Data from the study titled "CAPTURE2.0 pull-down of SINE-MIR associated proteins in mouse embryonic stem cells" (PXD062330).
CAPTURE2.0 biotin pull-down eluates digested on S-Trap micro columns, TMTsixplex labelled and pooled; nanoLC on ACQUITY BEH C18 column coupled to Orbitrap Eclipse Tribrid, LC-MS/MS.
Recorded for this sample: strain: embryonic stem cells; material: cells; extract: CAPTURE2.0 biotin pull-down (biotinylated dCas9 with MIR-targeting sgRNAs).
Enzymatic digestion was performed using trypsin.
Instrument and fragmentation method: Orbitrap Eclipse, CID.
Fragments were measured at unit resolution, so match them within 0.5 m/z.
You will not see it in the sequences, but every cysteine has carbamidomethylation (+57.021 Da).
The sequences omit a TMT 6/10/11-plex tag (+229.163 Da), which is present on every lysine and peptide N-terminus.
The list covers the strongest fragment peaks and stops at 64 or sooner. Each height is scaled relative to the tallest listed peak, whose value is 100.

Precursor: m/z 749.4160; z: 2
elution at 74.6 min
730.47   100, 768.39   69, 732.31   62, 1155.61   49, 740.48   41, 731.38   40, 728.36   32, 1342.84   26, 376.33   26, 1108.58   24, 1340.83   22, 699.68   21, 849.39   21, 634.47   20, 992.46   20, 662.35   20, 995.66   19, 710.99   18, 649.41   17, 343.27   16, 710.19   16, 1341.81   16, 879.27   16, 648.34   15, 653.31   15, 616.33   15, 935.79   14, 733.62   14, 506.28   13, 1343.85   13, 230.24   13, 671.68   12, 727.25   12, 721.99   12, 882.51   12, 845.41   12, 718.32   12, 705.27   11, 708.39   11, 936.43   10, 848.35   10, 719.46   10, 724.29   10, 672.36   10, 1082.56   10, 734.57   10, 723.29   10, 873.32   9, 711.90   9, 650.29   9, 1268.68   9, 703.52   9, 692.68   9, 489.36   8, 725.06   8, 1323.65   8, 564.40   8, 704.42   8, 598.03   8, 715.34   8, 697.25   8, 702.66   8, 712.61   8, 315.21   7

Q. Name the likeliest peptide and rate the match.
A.
- LYFDNLLSQR, 99%

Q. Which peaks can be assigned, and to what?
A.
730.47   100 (y6), 768.39   69 (b4), 732.31   62 (?), 1155.61   49 (y9), 740.48   41 (p-H2O^2), 731.38   40 (y6 isotope), 728.36   32 (?), 1342.84   26 (?), 376.33   26 (?), 1108.58   24 (b7), 1340.83   22 (?), 699.68   21 (?), 849.39   21 (?), 634.47   20 (?), 992.46   20 (y8), 662.35   20 (?), 995.66   19 (b6), 710.99   18 (?), 649.41   17 (?), 343.27   16 (b1), 710.19   16 (?), 1341.81   16 (?), 879.27   16 (?), 648.34   15 (?), 653.31   15 (b3), 616.33   15 (y5), 935.79   14 (?), 733.62   14 (?), 506.28   13 (b2), 1343.85   13 (?), 230.24   13 (?), 671.68   12 (?), 727.25   12 (?), 721.99   12 (?), 882.51   12 (b5), 845.41   12 (y7), 718.32   12 (?), 705.27   11 (?), 708.39   11 (?), 936.43   10 (?), 848.35   10 (?), 719.46   10 (?), 724.29   10 (?), 672.36   10 (?), 1082.56   10 (?), 734.57   10 (?), 723.29   10 (?), 873.32   9 (?), 711.90   9 (?), 650.29   9 (?), 1268.68   9 (?), 703.52   9 (?), 692.68   9 (?), 489.36   8 (?), 725.06   8 (?), 1323.65   8 (b9), 564.40   8 (?), 704.42   8 (?), 598.03   8 (?), 715.34   8 (?), 697.25   8 (?), 702.66   8 (?), 712.61   8 (?), 315.21   7 (a1)